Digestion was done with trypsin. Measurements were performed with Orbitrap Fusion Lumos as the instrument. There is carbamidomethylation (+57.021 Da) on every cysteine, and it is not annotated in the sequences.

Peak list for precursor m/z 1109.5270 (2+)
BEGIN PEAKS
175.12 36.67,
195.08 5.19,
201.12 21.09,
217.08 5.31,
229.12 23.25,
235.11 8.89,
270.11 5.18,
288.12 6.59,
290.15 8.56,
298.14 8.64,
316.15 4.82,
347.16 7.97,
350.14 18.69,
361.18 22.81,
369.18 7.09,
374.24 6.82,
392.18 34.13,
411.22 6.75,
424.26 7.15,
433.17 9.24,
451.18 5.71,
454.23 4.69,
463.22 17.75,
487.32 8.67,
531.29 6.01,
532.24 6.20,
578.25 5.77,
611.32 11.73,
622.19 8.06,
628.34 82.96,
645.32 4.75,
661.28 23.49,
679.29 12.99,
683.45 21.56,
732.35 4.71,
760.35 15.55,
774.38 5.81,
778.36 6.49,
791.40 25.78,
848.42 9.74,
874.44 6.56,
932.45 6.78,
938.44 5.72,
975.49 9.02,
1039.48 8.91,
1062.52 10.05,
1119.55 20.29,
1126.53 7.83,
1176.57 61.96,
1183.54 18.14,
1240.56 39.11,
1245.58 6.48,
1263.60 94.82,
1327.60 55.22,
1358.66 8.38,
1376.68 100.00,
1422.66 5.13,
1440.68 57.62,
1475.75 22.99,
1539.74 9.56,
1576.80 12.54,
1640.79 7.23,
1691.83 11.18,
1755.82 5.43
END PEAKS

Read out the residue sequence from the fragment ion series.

Precursor: m/z 1109.5270; charge: 2+; neutral mass: 2217.039 Da.

y series from the C-terminal end, starting value H2O + H+ (19.018):
y1 175.12: +156.10 = R
y2 290.15: +115.03 = D
y3 361.18: +71.03 = A
y5 531.29: +170.11 = a gap (could be A + V, or G + L/I, in either order)
y6 628.34: +97.05 = P
y7 791.40: +163.06 = Y
y8 938.44: +147.04 = M(+15.99)
y9 1039.48: +101.04 = T
y10 1126.53: +87.05 = S
y11 1183.54: +57.01 = G
y12 1240.56: +57.02 = G
y13 1327.60: +87.04 = S
y14 1440.68: +113.08 = L/I
y15 1539.74: +99.06 = V
y16 1640.79: +101.05 = T
y17 1755.82: +115.03 = maybe D
Mass difference, last y ion to MH+: 462.23 = a stretch that the mass alone does not identify

From a start of one proton (1.007), the b ions read from the N-terminal end:
b2 229.12: +228.11 = a gap (could be D + L/I, or E + V, or M + P, in either order)
b3 392.18: +163.06 = Y
b4 463.22: +71.04 = A
b5 578.25: +115.03 = maybe D
b6 679.29: +101.04 = T
b7 778.36: +99.07 = V

From these steps alone: <gap 228.11>YA<gap 115.03>TVLSGGSTM(+15.99)YP<gap 170.11>ADR. L = Leu or Ile.

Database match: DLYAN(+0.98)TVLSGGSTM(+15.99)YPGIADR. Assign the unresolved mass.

DL accounts for the 228.11 gap (calc. 228.111).
N(+0.98) accounts for the 115.03 gap (calc. 115.027).
GI accounts for the 170.11 gap (calc. 170.106).
Calculated mass 2217.026 Da; observed 2217.039 Da.

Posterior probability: 0.99
Identified fragments: 175.12 (y(1)), 201.12 (a(2)), 217.08 (N(+0.98)T internal), 229.12 (b(2)), 235.11 (YA internal), 270.11 (AN(+0.98)T-18 internal), 288.12 (AN(+0.98)T internal), 290.15 (y(2)), 298.14 (N(+0.98)TV-18 internal), 316.15 (N(+0.98)TV internal), 350.14 (YAN(+0.98) internal), 361.18 (y(3)), 392.18 (b(3)), 451.18 (YAN(+0.98)T internal), 454.23 (PGIAD internal), 463.22 (b(4)), 531.29 (y(5)), 578.25 (b(5)), 611.32 (y(6)-17), 628.34 (y(6)), 661.28 (b(6)-18), 679.29 (b(6)), 760.35 (b(7)-18), 774.38 (y(7)-17), 778.36 (b(7)), 791.40 (y(7)), 874.44 (y(8)-64), 938.44 (y(8)), 975.49 (y(9)-64), 1039.48 (y(9)), 1062.52 (y(10)-64), 1119.55 (y(11)-64), 1126.53 (y(10)), 1176.57 (y(12)-64), 1183.54 (y(11)), 1240.56 (y(12)), 1263.60 (y(13)-64), 1327.60 (y(13)), 1376.68 (y(14)-64), 1422.66 (y(14)-18), 1440.68 (y(14)), 1475.75 (y(15)-64), 1539.74 (y(15)), 1576.80 (y(16)-64), 1640.79 (y(16)), 1691.83 (y(17)-64), 1755.82 (y(17))